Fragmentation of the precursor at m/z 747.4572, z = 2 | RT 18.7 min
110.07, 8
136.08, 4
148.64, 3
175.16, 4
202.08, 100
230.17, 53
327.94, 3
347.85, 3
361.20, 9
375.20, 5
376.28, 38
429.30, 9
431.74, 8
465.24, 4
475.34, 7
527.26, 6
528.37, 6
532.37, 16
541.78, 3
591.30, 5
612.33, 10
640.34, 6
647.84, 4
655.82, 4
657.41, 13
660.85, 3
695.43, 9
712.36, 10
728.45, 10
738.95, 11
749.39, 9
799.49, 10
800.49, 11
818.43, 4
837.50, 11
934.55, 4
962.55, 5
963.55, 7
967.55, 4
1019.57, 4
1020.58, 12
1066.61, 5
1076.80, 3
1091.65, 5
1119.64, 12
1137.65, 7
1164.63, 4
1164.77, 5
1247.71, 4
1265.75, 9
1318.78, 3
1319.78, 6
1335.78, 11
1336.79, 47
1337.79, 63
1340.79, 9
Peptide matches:
  [TMT6plex]-KAVEAAYGVK[TMT6plex]	55%
  K[TMT6plex]AVEAAYGVK[TMT6plex]	45%
Neutral mass: 1492.900 Da
Assigned peaks (first sequence): 376.28 -> y1, 475.34 -> y2, 532.37 -> y3, 695.43 -> y4, 837.50 -> y6, 429.30 -> b2, 528.37 -> b3, 657.41 -> b4, 728.45 -> b5, 799.49 -> b6, 962.55 -> b7, 1019.57 -> b8, 934.55 -> a7, 136.08 -> imm(Y), 230.17 -> tag ion

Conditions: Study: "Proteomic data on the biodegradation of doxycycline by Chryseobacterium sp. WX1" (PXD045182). Source species: Chryseobacterium sp. P567. The sample: strain: WX1; material: cells; time: 24 h; medium: doxycycline degradation medium. Cleavage enzyme: trypsin. Recorded with HCD fragmentation (instrument: Orbitrap Exploris 480).